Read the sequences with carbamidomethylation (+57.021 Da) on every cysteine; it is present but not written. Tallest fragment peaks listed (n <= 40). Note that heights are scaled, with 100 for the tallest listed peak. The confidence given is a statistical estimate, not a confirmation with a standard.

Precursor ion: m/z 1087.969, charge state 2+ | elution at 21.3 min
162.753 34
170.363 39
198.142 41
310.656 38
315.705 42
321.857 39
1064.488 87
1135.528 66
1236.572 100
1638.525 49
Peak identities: 1064.49 [y(12)]; 1135.53 [y(13) +A]; 1236.57 [y(14) +T]
Potential peptides:
#1 M[+15.9949]AGGVM[+15.9949]TCVTAGSGANACGSGVK: possible, 60%
#2 another sequence or form: possible, 40%
Neutral mass: 2173.923 Da

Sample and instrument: The sample was sourced from Ferrimicrobium acidiphilum DSM 19497. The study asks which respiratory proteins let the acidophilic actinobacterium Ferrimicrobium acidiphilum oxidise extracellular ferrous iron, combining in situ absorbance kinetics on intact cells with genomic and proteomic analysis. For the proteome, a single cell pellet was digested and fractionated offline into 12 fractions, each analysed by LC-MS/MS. Recorded for this sample: strain: DSM 19497; material: cells. Digestion enzyme: trypsin. Setup: Orbitrap Fusion, HCD.